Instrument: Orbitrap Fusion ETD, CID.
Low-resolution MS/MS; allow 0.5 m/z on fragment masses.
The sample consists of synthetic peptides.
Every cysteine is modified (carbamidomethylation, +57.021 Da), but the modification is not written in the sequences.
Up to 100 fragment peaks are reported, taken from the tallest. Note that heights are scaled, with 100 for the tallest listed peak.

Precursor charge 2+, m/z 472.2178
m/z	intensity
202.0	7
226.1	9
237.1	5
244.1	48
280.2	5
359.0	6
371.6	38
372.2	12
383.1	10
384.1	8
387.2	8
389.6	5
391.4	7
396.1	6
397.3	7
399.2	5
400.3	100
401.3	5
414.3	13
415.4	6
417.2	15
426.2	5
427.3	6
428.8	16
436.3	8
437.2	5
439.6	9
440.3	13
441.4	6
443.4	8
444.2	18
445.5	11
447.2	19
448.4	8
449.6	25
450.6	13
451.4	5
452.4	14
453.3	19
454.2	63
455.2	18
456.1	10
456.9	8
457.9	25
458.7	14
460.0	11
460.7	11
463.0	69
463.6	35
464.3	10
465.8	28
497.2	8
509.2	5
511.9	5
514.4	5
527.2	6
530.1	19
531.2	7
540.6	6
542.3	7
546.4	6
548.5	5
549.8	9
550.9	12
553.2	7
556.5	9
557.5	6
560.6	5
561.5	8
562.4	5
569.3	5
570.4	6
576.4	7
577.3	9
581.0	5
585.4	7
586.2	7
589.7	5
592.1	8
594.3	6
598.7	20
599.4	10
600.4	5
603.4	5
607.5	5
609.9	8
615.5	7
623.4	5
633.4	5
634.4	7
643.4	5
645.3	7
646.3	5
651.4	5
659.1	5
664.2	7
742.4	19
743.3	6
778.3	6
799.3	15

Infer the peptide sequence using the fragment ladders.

With a charge of 2+, the precursor at m/z 472.2178 amounts to 942.421 Da as a neutral molecule.

y ions read from the C-terminal end; the starting point is water plus a proton (19.018):
y2 280.2: +261.2 = a gap that fits C(+57.02) + T, or F + N, or M(+15.99) + N (order open)
y3 417.2: +137.0 = H
y4 530.1: +112.9 = L/I
y5 645.3: +115.2 = D
y6 742.4: +97.1 = P
y7 799.3: +56.9 = G
MH+ minus the last y ion: 144.1 = a gap that fits G + S (order open)

b-ion ladder, read starting at the N-terminus, from a single proton (1.007):
b ion 414.3: +413.3 = an unread stretch
b ion 527.2: +112.9 = L/I
b ion 778.3: +251.1 = a gap that fits H + N (order open)
Last b ion to MH+ minus water: 147.1 = F

Joining the ladders at b 778.3 and y 280.2: 114.1 = N

Putting the steps together: [gap 144.1]GPDLHNF. This is not a full sequence. L = Leu or Ile.

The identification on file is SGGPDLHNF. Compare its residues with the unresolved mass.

The gap of 144.1 is SG, calculated 144.053.
Whole peptide: calculated 942.420 Da, measured 942.421.

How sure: 99%
Annotation: 280.2 y2, 371.6 y6^2, 400.3 y7^2, 414.3 b5, 417.2 y3, 428.8 y8^2, 463.0 p-H2O^2, 527.2 b6, 530.1 y4, 531.2 y4 isotope, 645.3 y5, 742.4 y6, 743.3 y6 isotope, 778.3 b8, 799.3 y7